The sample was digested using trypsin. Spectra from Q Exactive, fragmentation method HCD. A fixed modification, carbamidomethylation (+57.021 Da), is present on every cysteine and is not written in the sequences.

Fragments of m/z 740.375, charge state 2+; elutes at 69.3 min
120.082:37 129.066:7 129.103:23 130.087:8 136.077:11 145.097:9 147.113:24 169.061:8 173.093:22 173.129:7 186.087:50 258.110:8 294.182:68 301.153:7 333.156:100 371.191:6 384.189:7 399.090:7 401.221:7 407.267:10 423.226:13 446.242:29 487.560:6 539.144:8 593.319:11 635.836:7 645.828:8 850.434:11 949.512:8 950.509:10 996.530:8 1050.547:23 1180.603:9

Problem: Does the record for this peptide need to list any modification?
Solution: Modifications to report: none.

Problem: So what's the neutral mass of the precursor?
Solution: 1478.735 Da. Working: subtract the proton mass 1.00728 from the m/z, then multiply by 2.

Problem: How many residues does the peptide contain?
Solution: The peptide has 13 residues.

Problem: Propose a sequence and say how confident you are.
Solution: TAQETVQEGIFEK
Est. probability: 99%

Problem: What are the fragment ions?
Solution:
120.082 imm F
129.103 y1-H2O
130.087 y1-NH3
145.097 a2
147.113 y1
173.093 b2
301.153 b3
423.226 y3
850.434 y7
949.512 y8
1050.547 y9